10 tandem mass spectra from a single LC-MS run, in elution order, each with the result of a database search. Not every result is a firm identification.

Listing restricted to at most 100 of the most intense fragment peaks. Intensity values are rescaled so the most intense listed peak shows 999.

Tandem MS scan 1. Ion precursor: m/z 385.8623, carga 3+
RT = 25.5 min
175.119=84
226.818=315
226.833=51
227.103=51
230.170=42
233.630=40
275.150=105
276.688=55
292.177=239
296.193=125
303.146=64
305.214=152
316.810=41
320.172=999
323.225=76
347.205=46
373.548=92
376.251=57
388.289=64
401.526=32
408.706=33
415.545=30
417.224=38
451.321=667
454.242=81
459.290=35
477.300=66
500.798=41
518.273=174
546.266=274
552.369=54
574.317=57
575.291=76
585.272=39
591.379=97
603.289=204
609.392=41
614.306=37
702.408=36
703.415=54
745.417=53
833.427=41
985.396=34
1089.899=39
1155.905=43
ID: not identified

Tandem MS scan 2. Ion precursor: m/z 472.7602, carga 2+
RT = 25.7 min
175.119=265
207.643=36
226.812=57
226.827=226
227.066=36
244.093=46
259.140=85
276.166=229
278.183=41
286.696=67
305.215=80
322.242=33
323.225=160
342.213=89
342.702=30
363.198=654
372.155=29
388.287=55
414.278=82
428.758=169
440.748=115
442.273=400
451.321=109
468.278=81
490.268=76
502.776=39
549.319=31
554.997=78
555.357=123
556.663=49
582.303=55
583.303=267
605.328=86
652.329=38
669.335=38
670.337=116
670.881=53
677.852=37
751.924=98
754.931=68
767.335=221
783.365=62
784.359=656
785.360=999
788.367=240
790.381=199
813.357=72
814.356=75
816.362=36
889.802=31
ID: no peptide assigned

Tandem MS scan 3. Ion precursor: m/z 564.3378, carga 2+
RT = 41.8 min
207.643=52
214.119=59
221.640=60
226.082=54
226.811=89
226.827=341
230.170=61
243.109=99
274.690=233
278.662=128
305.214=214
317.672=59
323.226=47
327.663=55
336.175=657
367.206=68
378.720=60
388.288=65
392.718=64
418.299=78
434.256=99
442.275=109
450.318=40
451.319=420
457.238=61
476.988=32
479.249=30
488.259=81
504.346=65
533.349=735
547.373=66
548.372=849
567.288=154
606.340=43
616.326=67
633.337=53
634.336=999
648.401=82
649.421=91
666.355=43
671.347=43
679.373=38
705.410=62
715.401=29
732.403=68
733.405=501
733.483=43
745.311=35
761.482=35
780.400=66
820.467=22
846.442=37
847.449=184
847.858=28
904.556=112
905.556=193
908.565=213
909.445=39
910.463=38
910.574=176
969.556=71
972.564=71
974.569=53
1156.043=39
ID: not identified
Some peaks fit a peptide that may have been co-isolated: (+304.21)-HNDLENVGYTAR (3+, m/z 564.96): y5 567.288 | y6 666.355 | b3 671.347 | y7 780.400 | y8 909.445

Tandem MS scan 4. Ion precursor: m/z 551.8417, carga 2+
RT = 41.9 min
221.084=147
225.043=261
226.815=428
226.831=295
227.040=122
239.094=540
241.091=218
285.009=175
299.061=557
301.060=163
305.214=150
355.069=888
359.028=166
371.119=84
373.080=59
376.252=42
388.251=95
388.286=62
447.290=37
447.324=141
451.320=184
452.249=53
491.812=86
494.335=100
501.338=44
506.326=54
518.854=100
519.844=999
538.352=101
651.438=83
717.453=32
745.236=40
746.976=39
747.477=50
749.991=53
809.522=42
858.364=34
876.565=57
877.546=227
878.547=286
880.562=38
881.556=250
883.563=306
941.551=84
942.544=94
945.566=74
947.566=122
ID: no confident match

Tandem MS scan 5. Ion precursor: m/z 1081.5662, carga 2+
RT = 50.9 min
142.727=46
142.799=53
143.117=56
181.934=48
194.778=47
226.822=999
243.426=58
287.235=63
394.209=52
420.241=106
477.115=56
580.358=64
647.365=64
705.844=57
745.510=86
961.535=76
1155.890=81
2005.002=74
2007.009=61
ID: unidentified

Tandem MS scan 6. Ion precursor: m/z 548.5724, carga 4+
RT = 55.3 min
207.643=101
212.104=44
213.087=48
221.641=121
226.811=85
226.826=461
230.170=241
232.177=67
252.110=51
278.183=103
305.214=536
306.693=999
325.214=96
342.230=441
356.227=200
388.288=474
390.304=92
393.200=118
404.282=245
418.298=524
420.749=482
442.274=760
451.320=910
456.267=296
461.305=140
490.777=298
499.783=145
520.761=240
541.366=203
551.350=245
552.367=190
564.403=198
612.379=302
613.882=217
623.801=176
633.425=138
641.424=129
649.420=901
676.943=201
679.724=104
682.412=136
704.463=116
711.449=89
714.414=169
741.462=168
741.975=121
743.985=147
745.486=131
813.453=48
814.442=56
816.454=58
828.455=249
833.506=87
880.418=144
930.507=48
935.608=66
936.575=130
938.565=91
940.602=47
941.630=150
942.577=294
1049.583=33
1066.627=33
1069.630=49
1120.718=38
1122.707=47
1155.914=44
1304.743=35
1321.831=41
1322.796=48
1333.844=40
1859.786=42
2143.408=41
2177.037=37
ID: (+304.21)-VFYNHDK(+304.21)DLK(+304.21) (prob. 95%)
Precursor error: -0.6 ppm; Share of listed intensity explained: 21%; Cleavages seen: 7 of 9
Marked peaks: y1 451.320 | y2 564.403 | y5^2 613.882 | y6^2 682.412 | b1 404.282 | b2 551.350 | b3 714.414 | b4 828.455 | b8^2 814.442 | whole tag 305.214

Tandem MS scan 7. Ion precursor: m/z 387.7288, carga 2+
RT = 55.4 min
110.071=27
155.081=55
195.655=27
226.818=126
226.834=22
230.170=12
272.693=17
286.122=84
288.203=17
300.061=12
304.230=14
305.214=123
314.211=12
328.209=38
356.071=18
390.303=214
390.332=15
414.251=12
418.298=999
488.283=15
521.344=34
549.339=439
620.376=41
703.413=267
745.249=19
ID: unassigned

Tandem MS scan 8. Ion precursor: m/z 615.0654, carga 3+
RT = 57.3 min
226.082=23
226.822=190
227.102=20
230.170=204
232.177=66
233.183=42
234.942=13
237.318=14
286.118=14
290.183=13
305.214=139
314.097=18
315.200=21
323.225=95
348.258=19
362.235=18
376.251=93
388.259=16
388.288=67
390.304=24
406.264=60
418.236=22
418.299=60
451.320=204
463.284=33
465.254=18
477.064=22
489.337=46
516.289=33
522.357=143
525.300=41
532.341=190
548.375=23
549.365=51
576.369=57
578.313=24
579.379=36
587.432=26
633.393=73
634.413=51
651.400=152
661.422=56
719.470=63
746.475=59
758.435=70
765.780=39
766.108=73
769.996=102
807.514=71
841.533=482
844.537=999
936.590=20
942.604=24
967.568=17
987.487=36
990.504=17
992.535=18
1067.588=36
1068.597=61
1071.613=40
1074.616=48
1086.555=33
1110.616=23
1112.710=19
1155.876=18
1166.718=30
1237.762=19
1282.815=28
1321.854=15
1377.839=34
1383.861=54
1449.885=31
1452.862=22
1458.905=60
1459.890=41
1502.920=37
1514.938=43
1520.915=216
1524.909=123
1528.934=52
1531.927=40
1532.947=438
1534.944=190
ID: (+304.21)-LAK(+304.21)ETLGAK(+304.21) (prob. 85%)
Precursor error: -0.9 ppm; Share of listed intensity explained: 12%; Cleavages seen: 6 of 8
Marked peaks: y1 451.320 | y2 522.357 | y3 579.379 | b1 418.299 | b2 489.337 | b5^2 576.369 | b7^2 661.422 | a1 390.304 | whole tag 305.214

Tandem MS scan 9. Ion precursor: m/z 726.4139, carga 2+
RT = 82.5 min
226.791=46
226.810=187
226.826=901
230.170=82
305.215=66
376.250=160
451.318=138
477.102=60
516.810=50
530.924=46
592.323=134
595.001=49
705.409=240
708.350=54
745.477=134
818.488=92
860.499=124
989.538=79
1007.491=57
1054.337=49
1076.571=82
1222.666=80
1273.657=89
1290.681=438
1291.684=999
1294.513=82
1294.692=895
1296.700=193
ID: (+304.21)-ASEIITNMLR (prob. 95%)
Precursor error: -0.4 ppm; Share of listed intensity explained: 17%; Cleavages seen: 5 of 9
Marked peaks: y7 860.499 | y8 989.538 | y9 1076.571 | b1 376.250 | b3 592.323 | b4 705.409 | b5 818.488 | whole tag 305.215

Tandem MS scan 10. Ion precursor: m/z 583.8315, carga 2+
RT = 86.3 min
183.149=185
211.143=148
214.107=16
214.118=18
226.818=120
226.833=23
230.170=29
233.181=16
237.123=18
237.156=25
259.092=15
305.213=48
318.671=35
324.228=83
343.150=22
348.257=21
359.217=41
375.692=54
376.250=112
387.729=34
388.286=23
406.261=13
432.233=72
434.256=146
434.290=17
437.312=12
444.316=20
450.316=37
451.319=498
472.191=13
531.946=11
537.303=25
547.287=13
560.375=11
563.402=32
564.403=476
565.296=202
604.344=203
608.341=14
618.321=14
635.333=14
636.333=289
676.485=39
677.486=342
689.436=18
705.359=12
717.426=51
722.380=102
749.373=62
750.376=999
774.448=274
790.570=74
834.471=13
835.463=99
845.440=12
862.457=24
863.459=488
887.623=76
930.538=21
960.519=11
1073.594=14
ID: none found
Some peaks fit a peptide that may have been co-isolated: (+304.21)-EMANLPILLK(+304.21) (3+, m/z 584.03): y1 451.319 | y2 564.403 | b2 565.296 | b3 636.333 | y3 677.486 | b4 750.376 | y4 790.570 | b5 863.459 | y5 887.623 | b6 960.519 | b7 1073.594

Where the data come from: Material from Bdellovibrio bacteriovorus HD100 was analysed. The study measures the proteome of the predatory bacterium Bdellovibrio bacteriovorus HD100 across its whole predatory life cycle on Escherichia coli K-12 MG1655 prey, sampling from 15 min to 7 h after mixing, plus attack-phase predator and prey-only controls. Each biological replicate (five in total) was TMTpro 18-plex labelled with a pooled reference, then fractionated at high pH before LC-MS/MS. Proteolysis: trypsin. Spectra from Orbitrap Fusion Lumos.